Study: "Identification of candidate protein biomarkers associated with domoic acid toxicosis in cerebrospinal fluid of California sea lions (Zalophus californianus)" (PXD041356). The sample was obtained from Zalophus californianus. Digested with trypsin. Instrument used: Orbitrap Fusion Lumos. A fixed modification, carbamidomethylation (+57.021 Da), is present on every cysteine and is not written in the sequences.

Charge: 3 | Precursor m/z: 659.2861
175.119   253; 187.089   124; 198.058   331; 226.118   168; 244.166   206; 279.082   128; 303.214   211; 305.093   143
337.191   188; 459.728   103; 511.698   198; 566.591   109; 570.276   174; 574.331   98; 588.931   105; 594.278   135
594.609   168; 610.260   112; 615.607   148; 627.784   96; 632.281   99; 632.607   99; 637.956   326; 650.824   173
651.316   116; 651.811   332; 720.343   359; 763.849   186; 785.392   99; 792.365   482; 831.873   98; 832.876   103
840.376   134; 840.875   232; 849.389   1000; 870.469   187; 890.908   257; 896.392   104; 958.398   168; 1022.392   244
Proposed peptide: MM(ox)NGSHYSYSENRVER [0.55] / M(ox)MNGSHYSYSENRVER [0.45]
Precursor neutral mass: 1974.836 Da
Interpreted peaks (top candidate): 175.12 -> y1, 279.08 -> b2, 337.19 -> y5^2, 566.59 -> y14^3, 570.28 -> y9^2, 615.61 -> y15^3, 637.96 -> precursor-CH4SO^3, 651.81 -> y10^2, 720.34 -> y11^2, 763.85 -> y12^2, 785.39 -> y6-NH3, 792.37 -> y13^2, 840.38 -> y14-H2O^2, 840.88 -> y14-NH3^2, 849.39 -> y14^2